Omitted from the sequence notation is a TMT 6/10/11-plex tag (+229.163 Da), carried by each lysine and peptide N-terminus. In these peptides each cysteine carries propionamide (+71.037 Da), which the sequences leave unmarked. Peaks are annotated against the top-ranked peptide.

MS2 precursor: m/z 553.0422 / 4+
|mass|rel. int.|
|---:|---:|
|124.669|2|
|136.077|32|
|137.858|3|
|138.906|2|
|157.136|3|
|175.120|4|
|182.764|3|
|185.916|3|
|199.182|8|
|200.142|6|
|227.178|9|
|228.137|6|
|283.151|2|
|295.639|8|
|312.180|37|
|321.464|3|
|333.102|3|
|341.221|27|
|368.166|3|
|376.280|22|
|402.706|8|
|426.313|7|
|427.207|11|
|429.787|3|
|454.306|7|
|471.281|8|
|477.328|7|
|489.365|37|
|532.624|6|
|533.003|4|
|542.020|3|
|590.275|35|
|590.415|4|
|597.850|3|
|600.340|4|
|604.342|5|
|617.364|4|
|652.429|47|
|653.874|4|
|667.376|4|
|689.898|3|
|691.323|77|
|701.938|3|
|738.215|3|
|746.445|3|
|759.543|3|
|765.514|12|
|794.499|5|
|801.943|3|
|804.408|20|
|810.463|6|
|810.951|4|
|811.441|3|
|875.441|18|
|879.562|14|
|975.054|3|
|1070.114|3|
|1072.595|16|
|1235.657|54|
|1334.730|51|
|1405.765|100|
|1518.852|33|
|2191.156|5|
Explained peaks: {"y1": 175.120, "y2": 312.180, "y3": 427.207, "y4": 590.275, "y4 2+": 295.639, "y5": 691.323, "y6": 804.408, "y6 2+": 402.706, "y7": 875.441, "b6 2+": 471.281, "b7": 1072.595, "b8": 1235.657, "b9": 1334.730, "b10": 1405.765, "b11": 1518.852, "b12 2+": 810.463, "b12-NH3 2+": 801.943, "immonium Y": 136.077}
Call: VEVRPMMYVALTYDHR
Conf.: secure
Modifications: only the fixed ones; Precursor mass error: +0.5 ppm; Cleavages seen: 10 of 15; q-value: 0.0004; Species: Mus musculus; Precursor neutral mass: 2208.140 Da; Stretches of unproven order: V1-M6

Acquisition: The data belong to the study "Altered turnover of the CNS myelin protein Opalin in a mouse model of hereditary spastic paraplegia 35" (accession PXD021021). The biological source of the sample is Mus musculus. The study asks how loss of fatty acid 2-hydroxylase (FA2H), the cause of spastic paraplegia 35, changes the protein make-up of central nervous system myelin. Brain myelin from wild-type and FA2H knockout mice aged 6, 13 and 17 months was compared by TMT-labelled quantitative proteomics. Digest: trypsin. For these measurements the instrument was LTQ Orbitrap Velos. Fragment peaks have been charge-reduced to 1+ wherever their charge could be determined.